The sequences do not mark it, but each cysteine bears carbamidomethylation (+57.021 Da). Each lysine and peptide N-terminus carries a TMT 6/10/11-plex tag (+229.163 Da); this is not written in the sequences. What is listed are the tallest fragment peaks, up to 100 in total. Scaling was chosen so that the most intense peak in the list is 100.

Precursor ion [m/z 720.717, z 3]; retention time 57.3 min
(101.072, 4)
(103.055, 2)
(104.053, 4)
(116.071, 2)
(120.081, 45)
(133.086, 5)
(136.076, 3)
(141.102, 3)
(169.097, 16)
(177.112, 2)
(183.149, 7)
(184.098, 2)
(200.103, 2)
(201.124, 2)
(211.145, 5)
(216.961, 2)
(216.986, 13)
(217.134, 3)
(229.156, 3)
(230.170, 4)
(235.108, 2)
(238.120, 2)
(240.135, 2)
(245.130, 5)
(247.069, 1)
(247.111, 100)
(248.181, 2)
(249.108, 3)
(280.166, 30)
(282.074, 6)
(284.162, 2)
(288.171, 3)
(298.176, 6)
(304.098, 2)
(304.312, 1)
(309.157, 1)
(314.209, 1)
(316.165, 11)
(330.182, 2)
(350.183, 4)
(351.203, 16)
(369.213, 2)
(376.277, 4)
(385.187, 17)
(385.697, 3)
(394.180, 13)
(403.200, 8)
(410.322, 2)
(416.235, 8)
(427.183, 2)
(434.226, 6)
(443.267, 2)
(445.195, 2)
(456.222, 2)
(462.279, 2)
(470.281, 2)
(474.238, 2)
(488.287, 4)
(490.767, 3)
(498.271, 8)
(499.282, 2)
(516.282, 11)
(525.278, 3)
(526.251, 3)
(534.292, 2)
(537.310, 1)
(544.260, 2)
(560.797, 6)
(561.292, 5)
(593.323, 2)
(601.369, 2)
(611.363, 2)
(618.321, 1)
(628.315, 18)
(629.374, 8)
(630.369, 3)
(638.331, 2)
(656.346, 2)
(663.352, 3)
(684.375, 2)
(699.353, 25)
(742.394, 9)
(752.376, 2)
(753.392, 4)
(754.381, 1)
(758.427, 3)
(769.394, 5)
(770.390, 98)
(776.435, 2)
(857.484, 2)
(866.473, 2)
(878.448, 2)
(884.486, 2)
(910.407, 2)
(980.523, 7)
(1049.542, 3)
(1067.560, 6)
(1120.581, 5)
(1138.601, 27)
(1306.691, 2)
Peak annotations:
- y2+, 247.111
- b6+, 770.390
- imm(F), 120.081
- int PLS-H2O, 280.166
- b10+, 1138.601
- b5+, 699.353
- b4+, 628.315
- int AP, 169.097
- y3+, 394.180
- int PAF, 316.165
- int PAFSL, 516.282
- a6+, 742.394
- b2+, 416.235
- int PAFS, 403.200
- int PL-CO, 183.149
- b8+, 980.523
- int PLS, 298.176
- b9+, 1067.560
- int PL, 211.145
- b10-H2O+, 1120.581
- int FP, 245.130
- imm(M), 104.053
- tag ion, 230.170
- b9-H2O+, 1049.542
- int AP-CO, 141.102
- int FP-CO, 217.134
- int APLS, 369.213
- int LS, 201.124
- b6-H2O+, 752.376
- int AAP, 240.135
- b12+, 1306.691
- int FS, 235.108
- int SLI, 314.209
Candidate: GEPDAAPLSAPAFSLIFPM
Estimated confidence: firm, 99%
Modifications: only the fixed ones; Calculated monoisotopic mass: 2159.1176 Da; Explained intensity: 69%; Bond coverage: 10 of 18; Observed mass: 2159.129 Da; Stretches of unproven order: G1-E2, P3-D4, P7-L8, P11-A12, F13-I16, P18-M19

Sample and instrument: The sample comes from Rattus norvegicus. Sample details: material: adenohypophysis; multiplexed conditions: negative control and GnRH (gonadorelin) treated. For digestion, trypsin was used. Spectra were acquired by HCD fragmentation; the instrument was Q Exactive HF.